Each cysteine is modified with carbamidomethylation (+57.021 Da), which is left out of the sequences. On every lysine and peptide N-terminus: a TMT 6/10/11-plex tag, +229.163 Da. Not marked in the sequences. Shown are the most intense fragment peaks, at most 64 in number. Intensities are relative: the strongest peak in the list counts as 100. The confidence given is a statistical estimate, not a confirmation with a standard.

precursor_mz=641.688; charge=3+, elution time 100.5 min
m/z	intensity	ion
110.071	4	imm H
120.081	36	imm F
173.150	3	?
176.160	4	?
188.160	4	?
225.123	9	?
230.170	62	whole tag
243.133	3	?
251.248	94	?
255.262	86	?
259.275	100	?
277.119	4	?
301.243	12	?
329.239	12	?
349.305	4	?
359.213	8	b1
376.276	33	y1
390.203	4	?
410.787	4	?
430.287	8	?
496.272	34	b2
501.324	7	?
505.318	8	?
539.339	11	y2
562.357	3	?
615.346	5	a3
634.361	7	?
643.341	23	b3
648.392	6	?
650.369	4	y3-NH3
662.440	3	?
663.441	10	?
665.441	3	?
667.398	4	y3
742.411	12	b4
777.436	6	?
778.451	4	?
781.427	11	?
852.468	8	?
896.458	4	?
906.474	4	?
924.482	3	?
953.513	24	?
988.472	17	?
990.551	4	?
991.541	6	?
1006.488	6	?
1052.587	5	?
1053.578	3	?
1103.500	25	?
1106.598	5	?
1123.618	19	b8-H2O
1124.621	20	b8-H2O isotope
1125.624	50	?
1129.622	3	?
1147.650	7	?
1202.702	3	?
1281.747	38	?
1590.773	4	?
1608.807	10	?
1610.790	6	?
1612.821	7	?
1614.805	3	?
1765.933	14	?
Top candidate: EHFVLTANDQYK, probability 0.90
Mods: only the fixed ones
Molecular formula: C82[13C]8H137N19[15N]2O25
Order not fixed by the main ion series: L5-D9

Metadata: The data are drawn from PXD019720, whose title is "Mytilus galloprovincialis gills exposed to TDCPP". The sample under study is from Mytilus galloprovincialis. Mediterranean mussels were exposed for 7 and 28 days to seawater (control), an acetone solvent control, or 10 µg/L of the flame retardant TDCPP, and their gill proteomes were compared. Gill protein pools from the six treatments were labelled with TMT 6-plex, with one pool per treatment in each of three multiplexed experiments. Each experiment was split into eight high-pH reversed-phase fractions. Conditions of this sample: run type: fraction series; material: gills; mixed conditions: control, solvent control (acetone) and TDCPP 10 µg/L at 7 and 28 days; extract: high pH reversed-phase peptide fraction; fraction: fraction 4. Digestion of the proteins employed trypsin. Acquisition instrument: LTQ Orbitrap Elite.